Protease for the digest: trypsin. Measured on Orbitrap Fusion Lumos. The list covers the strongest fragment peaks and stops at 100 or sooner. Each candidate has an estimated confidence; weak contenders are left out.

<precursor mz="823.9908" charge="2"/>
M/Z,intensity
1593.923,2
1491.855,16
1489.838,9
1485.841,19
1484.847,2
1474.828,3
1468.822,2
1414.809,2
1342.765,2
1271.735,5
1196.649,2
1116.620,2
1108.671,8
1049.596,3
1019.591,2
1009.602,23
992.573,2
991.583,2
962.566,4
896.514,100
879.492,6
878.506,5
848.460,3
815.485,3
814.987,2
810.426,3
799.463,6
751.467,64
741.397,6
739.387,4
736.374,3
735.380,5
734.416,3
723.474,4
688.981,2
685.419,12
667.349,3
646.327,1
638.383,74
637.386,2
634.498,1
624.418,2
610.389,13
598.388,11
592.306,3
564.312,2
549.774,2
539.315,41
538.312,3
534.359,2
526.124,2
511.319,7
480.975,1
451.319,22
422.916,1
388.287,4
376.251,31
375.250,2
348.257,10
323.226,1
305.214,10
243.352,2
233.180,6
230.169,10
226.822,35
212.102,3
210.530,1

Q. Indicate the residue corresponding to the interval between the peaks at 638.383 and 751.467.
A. Peak-to-peak difference 113.084; matches leucine or isoleucine (L/I), residue mass 113.084.

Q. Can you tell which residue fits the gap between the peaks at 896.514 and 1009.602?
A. The interval measures 113.088 and matches leucine or isoleucine (L/I), residue mass 113.084.

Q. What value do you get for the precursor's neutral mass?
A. By the relation M = (m/z − 1.00728) × 2, M is 1645.967 Da.

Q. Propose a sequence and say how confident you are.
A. [TMTpro]-AYVLPNSFK[TMTpro] (high)

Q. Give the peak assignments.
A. int(PN) (212.102); tag ion (305.214); a1 (348.257); b1 (376.251); y1 (451.319); a2 (511.319); b2 (539.315); y2 (598.388); a3 (610.389); b3 (638.383); y3 (685.419); a4 (723.474); b4 (751.467); y4 (799.463); precursor-H2O++ (814.987); precursor-NH3++ (815.485); y5-H2O (878.506); y5-NH3 (879.492); y5 (896.514); b6 (962.566); y6-H2O (991.583); y6-NH3 (992.573); y6 (1009.602); b7 (1049.596); y7 (1108.671); y8 (1271.735)

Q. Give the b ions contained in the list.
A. b1, b2, b3, b4, b6 and b7.